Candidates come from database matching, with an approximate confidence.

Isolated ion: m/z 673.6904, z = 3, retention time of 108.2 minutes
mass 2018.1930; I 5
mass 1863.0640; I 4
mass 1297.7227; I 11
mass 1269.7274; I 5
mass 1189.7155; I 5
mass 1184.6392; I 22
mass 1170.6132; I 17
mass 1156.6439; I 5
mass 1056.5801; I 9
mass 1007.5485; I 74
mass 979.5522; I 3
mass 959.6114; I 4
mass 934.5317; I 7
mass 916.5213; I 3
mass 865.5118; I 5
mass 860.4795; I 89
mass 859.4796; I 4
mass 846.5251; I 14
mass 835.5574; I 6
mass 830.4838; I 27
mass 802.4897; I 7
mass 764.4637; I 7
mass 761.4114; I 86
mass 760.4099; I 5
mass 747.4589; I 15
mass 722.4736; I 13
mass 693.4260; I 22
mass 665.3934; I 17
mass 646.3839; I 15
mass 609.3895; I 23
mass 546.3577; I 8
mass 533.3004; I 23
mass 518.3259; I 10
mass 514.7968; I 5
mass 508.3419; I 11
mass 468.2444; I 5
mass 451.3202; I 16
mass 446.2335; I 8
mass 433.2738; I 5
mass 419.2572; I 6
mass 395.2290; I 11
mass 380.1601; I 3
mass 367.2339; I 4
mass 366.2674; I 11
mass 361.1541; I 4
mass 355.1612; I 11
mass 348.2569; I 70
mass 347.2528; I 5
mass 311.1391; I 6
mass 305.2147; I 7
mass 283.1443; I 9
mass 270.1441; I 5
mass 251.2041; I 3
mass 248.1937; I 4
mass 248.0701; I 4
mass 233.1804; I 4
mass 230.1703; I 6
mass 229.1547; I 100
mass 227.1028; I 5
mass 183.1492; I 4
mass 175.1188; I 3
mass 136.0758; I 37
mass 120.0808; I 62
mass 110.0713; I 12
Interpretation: [TMTpro]-NNIDVFYFSC[Carbamidomethyl]LIPL (confidence 0.99)
Molecular formula: C89[13C]7H144N18[15N]2O25S
Mass error: -0.7 ppm
Backbone bonds with an ion: 8 of 13
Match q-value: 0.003
Species: Rattus norvegicus
Cleavage: one end was not made by the enzyme
Residues the ladder does not order: F8-I12, P13-L14
Explained peaks:
  229.15 y2 +PL
  419.26 b1 +[TMTpro]-N
  533.30 b2 +N
  646.38 b3 +I
  761.41 b4 +D
  860.48 b5 +V
  1007.55 b6 +F
  1170.61 b7 +Y
  979.55 a6
  248.07 SC[Carbamidomethyl] internal
  283.14 FY-28 internal
  311.14 FY internal
  361.15 SC[Carbamidomethyl]L internal
  120.08 immonium F
  136.08 immonium Y
  305.21 tag ion

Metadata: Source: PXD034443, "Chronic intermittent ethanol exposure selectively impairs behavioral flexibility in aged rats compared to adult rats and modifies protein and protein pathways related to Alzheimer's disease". The sample under study is from Rattus norvegicus. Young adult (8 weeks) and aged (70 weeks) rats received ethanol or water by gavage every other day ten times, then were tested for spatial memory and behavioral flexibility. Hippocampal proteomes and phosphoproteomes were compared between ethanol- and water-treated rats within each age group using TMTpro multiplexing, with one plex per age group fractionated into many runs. Experimental condition: material: hippocampus; time: young adult (8 weeks old at start); tmt mix: ethanol gavage and water gavage rats; fraction: 14. The proteins underwent trypsin digestion. The mass spectrometer used for acquisition was Q Exactive HF.